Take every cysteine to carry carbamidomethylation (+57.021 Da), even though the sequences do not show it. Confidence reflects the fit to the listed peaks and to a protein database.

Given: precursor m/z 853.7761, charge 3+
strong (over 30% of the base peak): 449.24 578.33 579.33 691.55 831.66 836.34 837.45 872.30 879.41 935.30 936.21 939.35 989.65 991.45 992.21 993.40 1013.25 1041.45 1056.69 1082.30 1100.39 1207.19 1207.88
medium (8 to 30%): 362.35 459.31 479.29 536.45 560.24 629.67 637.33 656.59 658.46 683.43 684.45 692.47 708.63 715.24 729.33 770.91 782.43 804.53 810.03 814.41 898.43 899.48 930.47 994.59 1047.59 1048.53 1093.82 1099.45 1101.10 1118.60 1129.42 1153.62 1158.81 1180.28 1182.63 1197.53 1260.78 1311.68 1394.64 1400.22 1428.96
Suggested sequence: AFFLGFSQSPVEFINALIESQSK
Assignment confidence: 0.99
Modifications: none | Chemical formula: C120H179N27O35 | Theoretical neutral mass: 2558.3057 Da | Precursor mass error: +0.3 ppm | Intensity explained: 38% | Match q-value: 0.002 | Order not fixed by the main ion series: A1-L4, S7-Q8, S9-F13, N15-A16, Q21-S22
Annotation: y19^2 1041.45, y17^2 939.35, b17^2 935.30, y6 691.55, b18^2 991.45, y15^2 831.66, y9 989.65, y5 578.33, y4 449.24, b22^2 1207.19, y7 804.53, b8 898.43, y6 13C 692.47, b6 683.43, y5-H2O 560.24, b13^2 729.33, y3 362.35, b4 479.29, b5 536.45

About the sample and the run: Sample source (organism): Arabidopsis thaliana. The proteins were cleaved with trypsin. The mass spectrometer was LTQ Orbitrap Velos. Low-resolution MS/MS; allow 0.5 m/z on fragment masses.